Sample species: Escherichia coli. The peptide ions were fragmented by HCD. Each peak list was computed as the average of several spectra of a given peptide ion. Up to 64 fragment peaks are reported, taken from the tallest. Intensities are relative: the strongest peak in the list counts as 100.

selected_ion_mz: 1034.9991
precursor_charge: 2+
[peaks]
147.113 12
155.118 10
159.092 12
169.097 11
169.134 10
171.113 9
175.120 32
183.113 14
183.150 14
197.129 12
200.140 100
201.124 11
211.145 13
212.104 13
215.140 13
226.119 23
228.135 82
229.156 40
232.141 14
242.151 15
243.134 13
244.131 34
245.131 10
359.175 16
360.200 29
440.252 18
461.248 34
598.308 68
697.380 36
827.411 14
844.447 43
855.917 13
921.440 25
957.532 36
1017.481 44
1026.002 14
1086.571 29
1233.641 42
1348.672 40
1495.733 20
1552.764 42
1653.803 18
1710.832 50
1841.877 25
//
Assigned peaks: 175.120 = y1+ +R, 232.141 = y2+ +G, 360.200 = y4+ +GA, 461.248 = y5+ +T, 598.308 = y6+ +H, 697.380 = y7+ +V, 844.447 = y8+ +F, 957.532 = y9+ +L, 1086.571 = y10+ +E, 1233.641 = y11+ +F, 1348.672 = y12+ +D, 1495.733 = y13+ +F, 1552.764 = y14+ +G, 1653.803 = y15+ +T, 827.411 = y15++, 1710.832 = y16+ +G, 855.917 = y16++, 1841.877 = y17+ +M, 921.440 = y17++, 228.135 = b2+ +NI, 359.175 = b3+ +M, 200.140 = a2+, 1026.002 = parent-H2O++, 215.140 = EL-CO internal, 243.134 = EL internal, 245.131 = IM internal
Possible sequences:
* NIMGTGFDFELFVHTGAGR [very high]
Mods: none
Chemical formula: C93H137N25O27S
Calculated mass: 2067.9836 Da
Cleavages seen: 16 of 18
Source protein: NADH-quinone oxidoreductase subunit F (nuoF, P31979)
Protein's organism: Escherichia coli